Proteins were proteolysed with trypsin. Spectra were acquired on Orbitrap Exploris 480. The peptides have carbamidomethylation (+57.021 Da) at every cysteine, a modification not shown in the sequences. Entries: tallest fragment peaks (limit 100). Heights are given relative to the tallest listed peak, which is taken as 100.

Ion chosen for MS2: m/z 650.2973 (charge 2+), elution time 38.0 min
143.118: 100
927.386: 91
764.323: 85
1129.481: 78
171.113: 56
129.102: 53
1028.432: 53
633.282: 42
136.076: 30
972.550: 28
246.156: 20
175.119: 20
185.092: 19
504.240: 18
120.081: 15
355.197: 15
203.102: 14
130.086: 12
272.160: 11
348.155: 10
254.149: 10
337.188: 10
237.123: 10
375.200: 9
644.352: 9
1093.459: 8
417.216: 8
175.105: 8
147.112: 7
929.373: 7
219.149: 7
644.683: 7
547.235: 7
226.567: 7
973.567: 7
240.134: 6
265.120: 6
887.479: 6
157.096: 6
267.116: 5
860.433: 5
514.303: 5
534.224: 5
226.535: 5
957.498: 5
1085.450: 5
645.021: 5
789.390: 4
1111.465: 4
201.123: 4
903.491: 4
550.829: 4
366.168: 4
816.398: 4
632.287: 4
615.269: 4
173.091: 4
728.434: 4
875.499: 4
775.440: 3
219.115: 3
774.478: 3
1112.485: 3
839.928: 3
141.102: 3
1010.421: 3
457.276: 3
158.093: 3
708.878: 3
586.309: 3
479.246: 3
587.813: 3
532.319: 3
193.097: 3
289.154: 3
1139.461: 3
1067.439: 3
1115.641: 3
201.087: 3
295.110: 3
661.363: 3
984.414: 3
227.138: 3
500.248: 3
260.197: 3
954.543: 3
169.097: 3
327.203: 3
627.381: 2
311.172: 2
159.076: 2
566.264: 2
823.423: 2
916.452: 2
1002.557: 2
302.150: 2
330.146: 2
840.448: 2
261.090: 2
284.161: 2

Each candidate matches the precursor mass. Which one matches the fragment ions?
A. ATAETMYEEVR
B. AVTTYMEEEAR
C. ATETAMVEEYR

Result: B, AVTTYMEEEAR.

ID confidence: 99%
Peak annotations: 143.118 a2, 927.386 y7, 764.323 y6, 1129.481 y9, 171.113 b2, 1028.432 y8, 633.282 y5, 136.076 imm. Y, 246.156 y2, 175.119 y1, 185.092 internal-TT-H2O, 504.240 y4, 355.197 b4-H2O, 203.102 internal-TT, 272.160 b3, 348.155 internal-TTY-H2O, 254.149 b3-H2O, 237.123 internal-TY-CO, 375.200 y3, 265.120 internal-TY, 267.116 internal-YM-CO, 1111.465 y9-H2O, 201.123 internal-VT, 366.168 internal-TTY, 615.269 y5-H2O, 173.091 internal-EA-CO, 1010.421 y8-H2O, 158.093 y1-NH3, 201.087 internal-EA, 295.110 internal-YM, 261.090 internal-ME